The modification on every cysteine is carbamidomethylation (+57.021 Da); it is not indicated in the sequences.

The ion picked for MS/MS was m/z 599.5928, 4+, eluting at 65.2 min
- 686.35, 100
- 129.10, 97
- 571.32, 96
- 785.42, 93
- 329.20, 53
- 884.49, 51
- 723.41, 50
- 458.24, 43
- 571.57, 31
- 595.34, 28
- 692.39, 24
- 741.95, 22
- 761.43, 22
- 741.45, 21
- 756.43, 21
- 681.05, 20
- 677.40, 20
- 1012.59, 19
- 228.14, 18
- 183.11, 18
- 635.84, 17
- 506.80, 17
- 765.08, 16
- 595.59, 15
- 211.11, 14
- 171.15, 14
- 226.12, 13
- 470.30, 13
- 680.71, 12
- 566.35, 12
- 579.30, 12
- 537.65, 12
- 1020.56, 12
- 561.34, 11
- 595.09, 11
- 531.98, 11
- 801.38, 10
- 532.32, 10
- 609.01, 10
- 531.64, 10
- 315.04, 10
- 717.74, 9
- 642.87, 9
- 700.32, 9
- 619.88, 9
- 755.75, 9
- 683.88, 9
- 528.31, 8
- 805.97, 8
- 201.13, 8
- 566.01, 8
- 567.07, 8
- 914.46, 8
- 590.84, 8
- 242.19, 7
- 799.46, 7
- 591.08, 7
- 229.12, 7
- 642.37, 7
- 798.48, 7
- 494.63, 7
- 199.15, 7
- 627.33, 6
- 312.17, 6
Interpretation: LNKDNDTLKDLLKANVEKPVK (good)
Calculated mass: 2394.3482 Da; Mass error: -2.6 ppm; Backbone bonds with an ion: 12 of 20; Source protein: Golgi reassembly-stacking protein 2 (GORASP2, Q9H8Y8); Location: 48-68
Annotated peaks: 677.40 [y12++]; 741.45 [y13++ +K]; 494.63 [y13+++]; 566.01 [y15+++ +TL]; 642.37 [y17+++ +ND]; 1020.56 [y18++ +D]; 680.71 [y18+++]; 723.41 [y19+++ +K]; 761.43 [y20+++ +N]; 571.32 [y20++++]; 228.14 [b2+ +LN]; 700.32 [b6+]; 801.38 [b7+ +T]; 914.46 [b8+ +L]; 579.30 [b10++ +KD]; 635.84 [b11++ +L]; 692.39 [b12++ +L]; 756.43 [b13++ +K]; 211.11 [b2-NH3+]; 627.33 [b11-NH3++]; 595.09 [precursor-H2O++++]; 595.34 [precursor-NH3++++]; 566.35 [y15+++ isotope]; 595.59 [precursor-NH3++++ isotope]; 681.05 [y18+++ isotope]; 741.95 [y13++ isotope]

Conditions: Sample species: Homo sapiens. Protein cleavage by trypsin. Fragmentation was done with HCD.